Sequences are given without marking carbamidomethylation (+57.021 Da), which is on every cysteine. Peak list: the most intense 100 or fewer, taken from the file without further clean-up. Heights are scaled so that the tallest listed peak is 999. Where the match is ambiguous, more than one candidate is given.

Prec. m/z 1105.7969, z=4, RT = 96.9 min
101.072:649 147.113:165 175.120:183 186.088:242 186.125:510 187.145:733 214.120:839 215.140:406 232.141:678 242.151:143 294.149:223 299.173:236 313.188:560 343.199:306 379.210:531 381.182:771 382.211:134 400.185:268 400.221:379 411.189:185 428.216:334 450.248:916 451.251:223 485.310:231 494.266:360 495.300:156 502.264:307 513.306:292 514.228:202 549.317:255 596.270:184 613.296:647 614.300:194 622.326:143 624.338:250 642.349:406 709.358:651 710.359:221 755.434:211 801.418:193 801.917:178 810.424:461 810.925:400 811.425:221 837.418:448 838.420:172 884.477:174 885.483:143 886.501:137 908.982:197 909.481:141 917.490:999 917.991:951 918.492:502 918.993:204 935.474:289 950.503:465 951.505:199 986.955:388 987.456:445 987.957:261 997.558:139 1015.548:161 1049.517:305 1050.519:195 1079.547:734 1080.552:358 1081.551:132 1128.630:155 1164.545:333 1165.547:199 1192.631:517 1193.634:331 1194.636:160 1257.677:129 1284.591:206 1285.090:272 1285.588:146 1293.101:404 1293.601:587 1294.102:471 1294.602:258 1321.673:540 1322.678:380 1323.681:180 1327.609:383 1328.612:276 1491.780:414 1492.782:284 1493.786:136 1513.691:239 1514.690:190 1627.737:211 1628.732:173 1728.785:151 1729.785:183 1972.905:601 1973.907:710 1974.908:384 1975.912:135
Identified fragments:
- 175.120: y_1 +R
- 232.141: y_2 +G
- 379.210: y_3 +F
- 450.248: y_4 +A
- 549.317: y_5 +V
- 935.474: y_9
- 1049.517: y_10 +N
- 1164.545: y_11 +D
- 1327.609: y_12 +Y
- 1513.691: y_13 +W
- 1627.737: y_14 +N
- 1728.785: y_15 +T
- 1972.905: y_17 +PF
- 986.955: y_17 2+
- 1293.101: y_23 2+
- 1284.591: y_23-NH3 2+
- 494.266: a_3
- 299.173: int QVA
- 313.188: int NVV
- 400.185: int VDGQ
- 428.216: int NVVD
- 101.072: immonium Q
- 451.251: y_4 iso1
- 987.456: y_17 2+ iso1
- 987.957: y_17 2+ iso2
- 1050.519: y_10 iso1
- 1165.547: y_11 iso1
- 1285.090: y_23-NH3 2+ iso1
- 1285.588: y_23-NH3 2+ iso2
- 1293.601: y_23 2+ iso1
- 1294.102: y_23 2+ iso2
- 1294.602: y_23 2+ iso3
- 1328.612: y_12 iso1
- 1514.690: y_13 iso1
- 1628.732: y_14 iso1
- 1729.785: y_15 iso1
- 1973.907: y_17 iso1
- 1974.908: y_17 iso2
- 1975.912: y_17 iso3
Interpretation: (ac)-HRWRQIRNMVIFRNVVDGQPFTNWYDNGSNQVAFGR, probability 90%
Modified residues: acetylation on the N-terminus; Chemical formula: C197H291N63O53S; Theoretical neutral mass: 4419.1733 Da; Precursor mass error: -3.3 ppm; From protein: Pancreatic alpha-amylase (AMY2A, P04746); Order taken from the database: H1-R13, N14-Q19, P20-F21, G28-Q31

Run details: Species: Homo sapiens. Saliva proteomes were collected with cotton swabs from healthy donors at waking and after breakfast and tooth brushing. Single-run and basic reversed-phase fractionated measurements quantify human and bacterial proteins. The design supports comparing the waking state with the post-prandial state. Sample conditions: material: saliva; clinical group: healthy. The experiment used HCD for fragmentation.